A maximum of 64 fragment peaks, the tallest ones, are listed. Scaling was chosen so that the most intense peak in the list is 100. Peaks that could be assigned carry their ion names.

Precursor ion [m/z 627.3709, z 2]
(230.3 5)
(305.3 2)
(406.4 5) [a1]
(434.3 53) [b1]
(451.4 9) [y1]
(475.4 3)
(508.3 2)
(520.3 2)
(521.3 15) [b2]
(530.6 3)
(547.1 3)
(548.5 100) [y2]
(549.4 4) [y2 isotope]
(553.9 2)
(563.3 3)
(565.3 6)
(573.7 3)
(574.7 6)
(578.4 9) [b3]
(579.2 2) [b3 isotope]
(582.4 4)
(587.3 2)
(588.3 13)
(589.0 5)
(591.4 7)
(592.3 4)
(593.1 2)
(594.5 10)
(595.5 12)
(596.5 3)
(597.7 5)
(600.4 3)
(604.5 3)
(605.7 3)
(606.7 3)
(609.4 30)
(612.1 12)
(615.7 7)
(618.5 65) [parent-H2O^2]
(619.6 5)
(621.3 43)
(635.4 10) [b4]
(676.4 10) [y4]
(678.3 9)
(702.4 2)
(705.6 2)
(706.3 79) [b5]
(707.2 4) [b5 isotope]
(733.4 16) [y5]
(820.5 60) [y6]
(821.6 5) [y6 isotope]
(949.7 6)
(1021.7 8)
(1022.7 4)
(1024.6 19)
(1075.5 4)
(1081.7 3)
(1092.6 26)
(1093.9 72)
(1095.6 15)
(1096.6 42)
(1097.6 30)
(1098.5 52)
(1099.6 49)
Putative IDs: {"(tmtpro)-ESGGAPK(tmtpro)": 0.99}
Mods: a TMTpro tag on the N-terminus and a TMTpro tag on K7 | Chemical formula: C42[13C]14H94N10[15N]4O17 | Matched intensity: 44% | Cleavages seen: 6 of 6 | Source protein: HAUS augmin-like complex subunit 8 (HAUS8, Q9BT25) | Organism: Homo sapiens

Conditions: Derived from Homo sapiens. Conditions of this sample: material: cultured cells; health: pancreatic ductal adenocarcinoma (KRAS mutant); extract: total peptides (global proteome); multiplexed conditions: SCH772984 1 uM vs vehicle (DMSO), 1 h and 24 h; fraction: 16. The sample was digested using trypsin. Acquired on Orbitrap Fusion Lumos with CID. Fragments were measured at unit resolution, so match them within 0.5 m/z.